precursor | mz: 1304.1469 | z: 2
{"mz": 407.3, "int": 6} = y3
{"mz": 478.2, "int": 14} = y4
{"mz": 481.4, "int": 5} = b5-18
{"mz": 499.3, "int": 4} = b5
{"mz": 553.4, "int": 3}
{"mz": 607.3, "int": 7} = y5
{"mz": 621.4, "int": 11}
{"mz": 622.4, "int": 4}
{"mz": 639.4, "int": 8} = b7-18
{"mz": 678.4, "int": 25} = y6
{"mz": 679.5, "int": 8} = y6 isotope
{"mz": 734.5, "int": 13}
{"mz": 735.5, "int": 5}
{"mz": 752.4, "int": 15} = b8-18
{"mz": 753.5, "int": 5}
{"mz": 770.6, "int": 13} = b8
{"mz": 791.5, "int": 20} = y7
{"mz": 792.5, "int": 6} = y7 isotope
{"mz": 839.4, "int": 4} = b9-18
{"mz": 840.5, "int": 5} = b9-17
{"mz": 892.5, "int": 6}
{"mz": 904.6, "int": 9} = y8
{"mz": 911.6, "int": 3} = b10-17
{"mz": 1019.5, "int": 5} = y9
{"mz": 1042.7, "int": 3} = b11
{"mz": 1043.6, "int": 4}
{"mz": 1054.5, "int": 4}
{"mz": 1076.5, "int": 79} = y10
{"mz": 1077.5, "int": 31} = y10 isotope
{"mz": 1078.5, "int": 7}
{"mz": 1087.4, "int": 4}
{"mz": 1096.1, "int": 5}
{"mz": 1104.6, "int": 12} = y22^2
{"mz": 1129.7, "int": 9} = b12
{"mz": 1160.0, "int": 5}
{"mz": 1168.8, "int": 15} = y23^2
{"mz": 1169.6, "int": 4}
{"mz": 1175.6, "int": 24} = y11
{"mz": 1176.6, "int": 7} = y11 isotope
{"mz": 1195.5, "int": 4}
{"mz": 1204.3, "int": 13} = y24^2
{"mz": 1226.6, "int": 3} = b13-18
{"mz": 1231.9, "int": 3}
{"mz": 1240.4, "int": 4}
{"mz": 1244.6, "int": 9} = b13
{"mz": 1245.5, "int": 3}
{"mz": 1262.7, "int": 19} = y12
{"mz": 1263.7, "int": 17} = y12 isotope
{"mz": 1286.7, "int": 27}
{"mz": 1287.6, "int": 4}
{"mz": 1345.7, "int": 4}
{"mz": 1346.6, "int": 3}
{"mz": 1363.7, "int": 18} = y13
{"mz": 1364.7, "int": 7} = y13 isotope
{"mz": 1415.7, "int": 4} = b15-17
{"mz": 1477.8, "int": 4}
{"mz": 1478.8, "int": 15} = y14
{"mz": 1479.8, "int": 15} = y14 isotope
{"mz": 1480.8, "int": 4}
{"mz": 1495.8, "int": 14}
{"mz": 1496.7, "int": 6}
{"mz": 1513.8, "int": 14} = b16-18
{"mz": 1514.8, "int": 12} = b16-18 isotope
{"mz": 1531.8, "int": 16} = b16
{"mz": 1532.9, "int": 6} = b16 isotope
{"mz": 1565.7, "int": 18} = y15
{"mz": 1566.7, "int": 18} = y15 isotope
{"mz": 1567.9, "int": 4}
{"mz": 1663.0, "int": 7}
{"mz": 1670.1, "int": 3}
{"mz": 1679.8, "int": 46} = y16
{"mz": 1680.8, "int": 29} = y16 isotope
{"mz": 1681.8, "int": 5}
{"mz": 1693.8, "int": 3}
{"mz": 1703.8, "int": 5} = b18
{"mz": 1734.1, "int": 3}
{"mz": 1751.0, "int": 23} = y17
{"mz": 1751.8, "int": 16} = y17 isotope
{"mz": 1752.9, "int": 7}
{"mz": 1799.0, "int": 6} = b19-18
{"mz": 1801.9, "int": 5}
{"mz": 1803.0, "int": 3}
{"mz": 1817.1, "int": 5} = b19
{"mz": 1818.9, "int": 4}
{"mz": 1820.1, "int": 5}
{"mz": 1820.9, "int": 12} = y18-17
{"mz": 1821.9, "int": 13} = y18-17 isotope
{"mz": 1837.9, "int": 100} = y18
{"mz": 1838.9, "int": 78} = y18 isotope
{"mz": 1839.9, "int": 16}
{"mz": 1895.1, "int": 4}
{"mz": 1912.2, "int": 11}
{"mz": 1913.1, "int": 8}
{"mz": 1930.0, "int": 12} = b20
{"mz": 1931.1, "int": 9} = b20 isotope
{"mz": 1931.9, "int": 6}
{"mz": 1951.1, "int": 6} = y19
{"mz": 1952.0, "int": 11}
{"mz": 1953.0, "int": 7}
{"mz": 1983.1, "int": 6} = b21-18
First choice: SIAQVGTISANSDTSVGDIIAEAMEK
Match confidence: 0.99
PTMs: none
Formula: C108H183N29O43S
Mass error: +1.8 ppm
Bond coverage: 21 of 25
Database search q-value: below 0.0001
Order not shown by the fragments: S1-I2, G6-T7, M24-K26

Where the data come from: Species in the dataset: Bathymodiolus thermophilus and Bathymodiolus azoricus. Recorded for this sample: material: gill tissue. The enzyme used for digestion was trypsin. Low-resolution MS/MS; allow 0.5 m/z on fragment masses.